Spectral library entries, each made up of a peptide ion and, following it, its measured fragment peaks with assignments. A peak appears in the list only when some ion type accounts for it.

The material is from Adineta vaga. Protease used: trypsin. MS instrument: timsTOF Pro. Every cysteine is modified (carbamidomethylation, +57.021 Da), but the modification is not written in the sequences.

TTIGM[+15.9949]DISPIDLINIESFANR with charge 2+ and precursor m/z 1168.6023
360.198 2 y3
433.179 1 internal IGM[+15.9949]D
502.233 1 b5-H2O
507.267 3 y4
594.303 6 y5
635.272 4 b6
723.342 9 y6
730.348 4 b7-H2O
748.353 7 b7
817.378 4 b8-H2O
835.385 6 b8
836.427 2 y7
950.470 9 y8
1063.562 3 y9
1176.636 2 y10
1386.720 2 b13
1588.835 1 y14
2021.001 5 y18
2134.082 3 y19
2336.180 100 p
Estimated probability: 99%

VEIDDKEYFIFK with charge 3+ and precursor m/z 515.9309
294.183 28 y2
472.241 8 internal IDDK
488.212 8 b8-NH3²⁺
545.291 40 y8²⁺
554.337 34 y4
717.396 45 y5
828.433 13 y6-H2O
846.440 51 y6
974.530 18 y7
1071.552 12 y8-H2O
1089.562 13 y8
1204.582 31 y9
1317.673 100 y10
1446.720 47 y11
Estimated probability: 99%